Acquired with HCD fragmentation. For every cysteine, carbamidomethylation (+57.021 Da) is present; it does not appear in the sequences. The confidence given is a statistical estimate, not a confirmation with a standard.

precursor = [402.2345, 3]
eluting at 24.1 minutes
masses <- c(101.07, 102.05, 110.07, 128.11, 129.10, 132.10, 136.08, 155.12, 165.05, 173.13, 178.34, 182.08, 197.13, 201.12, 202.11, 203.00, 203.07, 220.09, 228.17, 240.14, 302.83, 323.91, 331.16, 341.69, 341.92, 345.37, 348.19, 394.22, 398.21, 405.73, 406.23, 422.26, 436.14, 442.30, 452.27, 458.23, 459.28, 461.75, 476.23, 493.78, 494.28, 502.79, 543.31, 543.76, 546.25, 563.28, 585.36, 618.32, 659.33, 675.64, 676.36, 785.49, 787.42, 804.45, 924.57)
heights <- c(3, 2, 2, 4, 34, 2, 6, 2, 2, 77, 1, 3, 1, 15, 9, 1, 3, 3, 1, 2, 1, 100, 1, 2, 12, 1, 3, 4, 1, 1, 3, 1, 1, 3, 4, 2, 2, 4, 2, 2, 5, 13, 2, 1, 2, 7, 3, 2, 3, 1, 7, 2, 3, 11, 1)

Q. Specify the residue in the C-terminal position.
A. Serine, symbol S.

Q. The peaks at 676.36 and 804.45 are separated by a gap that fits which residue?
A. The separation is 128.09, consistent with lysine (K) at residue mass 128.09.

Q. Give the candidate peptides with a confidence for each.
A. TVTVKISQKNS
Reliability: confident

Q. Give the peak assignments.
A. 220.09 = y2+, 348.19 = y3+, 563.28 = y5+, 676.36 = y6+, 804.45 = y7+, 452.27 = y8++, 502.79 = y9++, 201.12 = b2+, 203.07 = y2-NH3+, 331.16 = y3-NH3+, 458.23 = y4-H2O+, 546.25 = y5-NH3+, 659.33 = y6-NH3+, 787.42 = y7-NH3+, 394.22 = y7-NH3++, 493.78 = y9-H2O++, 494.28 = y9-NH3++, 173.13 = a2+, 228.17 = internal VK, 442.30 = internal TVKI, 101.07 = Imm-Q

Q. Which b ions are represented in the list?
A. b2.

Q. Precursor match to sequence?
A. The theoretical value, m/z 402.2347, yields a relative error of -0.5 ppm.